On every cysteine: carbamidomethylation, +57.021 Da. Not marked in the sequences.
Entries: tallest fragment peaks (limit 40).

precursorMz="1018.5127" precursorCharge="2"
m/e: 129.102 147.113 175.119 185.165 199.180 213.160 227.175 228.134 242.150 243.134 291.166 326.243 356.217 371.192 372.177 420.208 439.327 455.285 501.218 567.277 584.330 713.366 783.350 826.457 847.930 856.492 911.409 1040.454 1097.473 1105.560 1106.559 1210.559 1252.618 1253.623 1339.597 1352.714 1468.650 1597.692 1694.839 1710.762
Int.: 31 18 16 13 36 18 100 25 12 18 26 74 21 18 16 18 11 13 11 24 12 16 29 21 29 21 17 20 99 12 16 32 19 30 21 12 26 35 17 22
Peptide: LNNPGSTVFTEDCN(+0.98)ILLK [50%]
Precursor neutral mass: 2035.011 Da
What each peak is:
129.102 → y1-18
1253.623 → y10
847.930 → y15^2
228.134 → b2
147.113 → y1
1694.839 → y15
1106.559 → y9
1352.714 → y11

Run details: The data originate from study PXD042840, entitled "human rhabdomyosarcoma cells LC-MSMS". The sample material stems from Homo sapiens. Recorded for this sample: strain: RD cell line; EV-A71 strain H; material: cells; medium: DMEM with 2% FBS; treatment: EV-A71 infection + vehicle (PBS); dose: MOI 0.01; time: 24 h. The proteins underwent trypsin digestion. Acquisition details: instrument Q Exactive HF, fragmentation HCD.